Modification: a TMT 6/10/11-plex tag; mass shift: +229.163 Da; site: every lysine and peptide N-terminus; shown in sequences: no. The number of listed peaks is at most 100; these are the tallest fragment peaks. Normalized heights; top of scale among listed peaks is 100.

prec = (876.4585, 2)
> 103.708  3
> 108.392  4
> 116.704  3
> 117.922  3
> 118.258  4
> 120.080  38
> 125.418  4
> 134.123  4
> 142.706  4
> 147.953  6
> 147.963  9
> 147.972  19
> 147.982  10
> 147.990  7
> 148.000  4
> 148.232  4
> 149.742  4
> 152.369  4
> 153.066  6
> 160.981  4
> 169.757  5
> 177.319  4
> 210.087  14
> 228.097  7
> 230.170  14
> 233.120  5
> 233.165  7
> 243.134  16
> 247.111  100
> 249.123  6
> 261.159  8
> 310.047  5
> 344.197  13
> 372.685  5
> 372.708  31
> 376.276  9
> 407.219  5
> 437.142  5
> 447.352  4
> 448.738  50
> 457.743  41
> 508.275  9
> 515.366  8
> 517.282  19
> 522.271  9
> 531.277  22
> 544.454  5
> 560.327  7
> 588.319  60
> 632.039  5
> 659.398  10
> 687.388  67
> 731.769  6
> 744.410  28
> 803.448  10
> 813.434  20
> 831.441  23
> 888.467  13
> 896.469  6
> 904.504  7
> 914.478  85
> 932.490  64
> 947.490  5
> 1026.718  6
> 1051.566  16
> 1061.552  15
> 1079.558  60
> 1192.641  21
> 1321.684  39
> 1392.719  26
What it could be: {"GTEAVGSTFLEAIPM": 0.99}
PTMs: only the fixed ones; Intensity explained: 64%; Bond coverage: 11 of 14; From protein: Alpha-1-antiproteinase (SERPINA1, P34955); Residues: 366-380; Organism: Bos taurus; Observed mass: 1750.902 Da
Assigned peaks:
120.080 immonium F
230.170 whole tag
233.165 int. FL-CO
243.134 int. LE
247.111 y2
249.123 int. TF
261.159 int. FL
517.282 b3
560.327 a4
588.319 b4
687.388 b5
744.410 b6
803.448 a7
813.434 b7-H2O
831.441 b7
914.478 b8-H2O
932.490 b8
1051.566 a9
1061.552 b9-H2O
1079.558 b9
1192.641 b10
1321.684 b11
1392.719 b12

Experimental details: The sample derives from Canis lupus familiaris. Recorded for this sample: strain: MDCK-II. Protein digestion was performed with trypsin. Spectra from Orbitrap Fusion Lumos.